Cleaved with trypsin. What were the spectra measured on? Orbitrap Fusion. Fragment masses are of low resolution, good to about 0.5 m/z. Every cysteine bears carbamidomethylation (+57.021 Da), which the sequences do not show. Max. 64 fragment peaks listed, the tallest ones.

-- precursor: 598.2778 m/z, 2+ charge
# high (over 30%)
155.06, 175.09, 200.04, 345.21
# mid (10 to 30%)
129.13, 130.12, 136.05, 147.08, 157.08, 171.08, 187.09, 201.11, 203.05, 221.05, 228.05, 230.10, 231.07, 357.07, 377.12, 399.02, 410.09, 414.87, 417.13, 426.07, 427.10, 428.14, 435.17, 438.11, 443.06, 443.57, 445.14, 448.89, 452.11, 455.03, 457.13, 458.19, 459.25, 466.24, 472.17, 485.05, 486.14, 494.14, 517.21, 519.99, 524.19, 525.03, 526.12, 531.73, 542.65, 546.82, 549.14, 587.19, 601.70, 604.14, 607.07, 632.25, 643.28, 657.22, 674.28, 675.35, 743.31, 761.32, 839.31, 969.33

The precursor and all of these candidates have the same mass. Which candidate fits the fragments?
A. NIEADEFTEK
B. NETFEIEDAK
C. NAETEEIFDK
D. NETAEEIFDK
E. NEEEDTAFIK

Option: A; peptide: NIEADEFTEK. The b and y ions that match come to 8 for A, 3 for B, 2 for C, 4 for D and 1 for E.

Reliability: 0.99
Labelled peaks: y_1-18 at 129.13, y_1 at 147.08, a_2 at 200.04, b_2 at 228.05, b_3 at 357.07, y_3 at 377.12, b_4-18 at 410.09, y_4 at 524.19, y_7 at 839.31